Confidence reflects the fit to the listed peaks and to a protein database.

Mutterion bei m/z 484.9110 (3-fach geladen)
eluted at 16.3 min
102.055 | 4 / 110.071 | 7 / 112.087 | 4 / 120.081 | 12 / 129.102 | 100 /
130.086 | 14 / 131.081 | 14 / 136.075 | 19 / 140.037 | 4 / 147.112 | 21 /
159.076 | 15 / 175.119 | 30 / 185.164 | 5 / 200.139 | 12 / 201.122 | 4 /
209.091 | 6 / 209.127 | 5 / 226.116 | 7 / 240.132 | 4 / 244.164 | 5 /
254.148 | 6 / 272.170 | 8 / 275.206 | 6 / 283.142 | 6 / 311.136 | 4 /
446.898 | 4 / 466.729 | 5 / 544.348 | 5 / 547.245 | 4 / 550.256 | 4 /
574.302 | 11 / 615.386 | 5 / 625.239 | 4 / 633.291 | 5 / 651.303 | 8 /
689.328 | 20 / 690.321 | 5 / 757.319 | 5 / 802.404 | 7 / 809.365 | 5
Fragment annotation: 129.10 (y1-H2O+), 130.09 (y1-NH3+), 136.08 (Y immonium), 147.11 (y1+), 226.12 (b2-NH3+), 275.21 (y2+), 550.26 (b5+), 574.30 (y4+), 633.29 (b6-H2O+), 651.30 (b6+), 689.33 (y5+), 802.40 (y6+)
Best hit: NKYSGTLDC[Nethylmaleimide]AKK
Match probability: 0.99
Mods: N-ethylmaleimide on C9
Formula: C62H101N17O21S
Monoisotopic mass: 1451.7079 Da
Precursor error: +2.3 ppm
Share of listed intensity explained: 53%
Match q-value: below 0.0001
Protein: Mitochondrial carnitine/acylcarnitine carrier protein (Slc25a20, P97521)
Organism: Rattus norvegicus

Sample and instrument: Material from Rattus norvegicus was analysed. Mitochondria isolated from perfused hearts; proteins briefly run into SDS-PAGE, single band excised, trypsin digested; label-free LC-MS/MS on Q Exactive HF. The sample: material: cardiac mitochondria; treatment: ex vivo ischemia-reperfusion; medium: hyperglycemic Krebs-Henseleit buffer. The protein sample was treated with trypsin for digestion. Instrument used: Q Exactive HF.